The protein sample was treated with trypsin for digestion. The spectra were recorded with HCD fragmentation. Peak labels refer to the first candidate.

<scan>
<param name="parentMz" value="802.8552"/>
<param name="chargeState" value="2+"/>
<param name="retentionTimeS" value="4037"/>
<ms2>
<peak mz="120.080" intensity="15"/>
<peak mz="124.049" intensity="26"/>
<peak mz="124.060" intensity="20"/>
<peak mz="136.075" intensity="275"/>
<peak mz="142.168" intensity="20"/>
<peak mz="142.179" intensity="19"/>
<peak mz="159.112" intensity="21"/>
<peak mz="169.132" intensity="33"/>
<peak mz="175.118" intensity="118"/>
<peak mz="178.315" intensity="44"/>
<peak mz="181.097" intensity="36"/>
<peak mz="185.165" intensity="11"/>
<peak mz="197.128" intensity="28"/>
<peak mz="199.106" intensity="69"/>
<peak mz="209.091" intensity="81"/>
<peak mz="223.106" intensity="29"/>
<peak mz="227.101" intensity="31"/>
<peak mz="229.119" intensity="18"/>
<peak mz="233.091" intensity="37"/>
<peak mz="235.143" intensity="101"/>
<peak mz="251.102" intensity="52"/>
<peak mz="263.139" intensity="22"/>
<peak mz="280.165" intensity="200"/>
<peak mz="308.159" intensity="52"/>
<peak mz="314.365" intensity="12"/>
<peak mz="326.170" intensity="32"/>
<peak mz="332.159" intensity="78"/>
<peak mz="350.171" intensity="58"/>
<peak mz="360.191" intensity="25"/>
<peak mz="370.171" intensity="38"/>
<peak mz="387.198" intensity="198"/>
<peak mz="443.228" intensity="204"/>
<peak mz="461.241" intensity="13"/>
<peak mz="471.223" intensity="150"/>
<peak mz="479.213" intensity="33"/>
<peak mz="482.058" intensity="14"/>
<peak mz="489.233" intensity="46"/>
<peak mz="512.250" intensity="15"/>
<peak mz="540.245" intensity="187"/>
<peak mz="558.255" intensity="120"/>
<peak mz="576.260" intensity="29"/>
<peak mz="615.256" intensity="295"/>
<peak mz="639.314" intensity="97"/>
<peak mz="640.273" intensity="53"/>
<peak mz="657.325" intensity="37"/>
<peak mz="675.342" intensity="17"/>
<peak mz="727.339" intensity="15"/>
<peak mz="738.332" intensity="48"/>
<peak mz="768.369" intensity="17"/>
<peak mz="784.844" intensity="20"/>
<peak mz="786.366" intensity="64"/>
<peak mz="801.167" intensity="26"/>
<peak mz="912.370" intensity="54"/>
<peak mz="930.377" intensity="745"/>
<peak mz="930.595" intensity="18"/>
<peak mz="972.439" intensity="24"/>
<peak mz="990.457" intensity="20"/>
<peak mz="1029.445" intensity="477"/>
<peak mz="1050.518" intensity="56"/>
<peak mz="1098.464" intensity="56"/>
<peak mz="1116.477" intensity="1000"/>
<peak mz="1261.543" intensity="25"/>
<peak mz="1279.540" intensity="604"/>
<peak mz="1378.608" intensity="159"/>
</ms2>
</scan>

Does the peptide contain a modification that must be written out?
Yes. Mods: N-ethylmaleimide on C9.

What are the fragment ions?
175.12 y1, 387.20 y3, 615.26 y4, 930.38 y6, 1029.45 y7, 1116.48 y8, 1279.54 y9, 640.27 y9 2+, 1378.61 y10, 738.33 y11 2+, 227.10 b2, 326.17 b3, 489.23 b4, 576.26 b5, 990.46 b8, 370.17 y3-NH3, 912.37 y6-H2O, 1098.46 y8-H2O, 209.09 b2-H2O, 308.16 b3-H2O, 471.22 b4-H2O, 558.26 b5-H2O, 657.33 b6-H2O, 786.37 b7-H2O, 972.44 b8-H2O, 199.11 a2, 461.24 a4, 169.13 int PV-CO, 197.13 int PV, 223.11 int YS-CO, 229.12 int VE, 233.09 int YS-H2O, 235.14 int VY-CO, 251.10 int YS, 263.14 int VY, 332.16 int VYS-H2O, 350.17 int VYS, 360.19 int PVY, 479.21 int YSVE, 136.08 imm. Y

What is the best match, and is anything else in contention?
EPVYSVEWC(nem)PDR
Match confidence: secure
Other contenders: nothing close

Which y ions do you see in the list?
y1, y3, y4, y6, y7, y8, y9, y10 and y11.

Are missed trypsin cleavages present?
None were missed.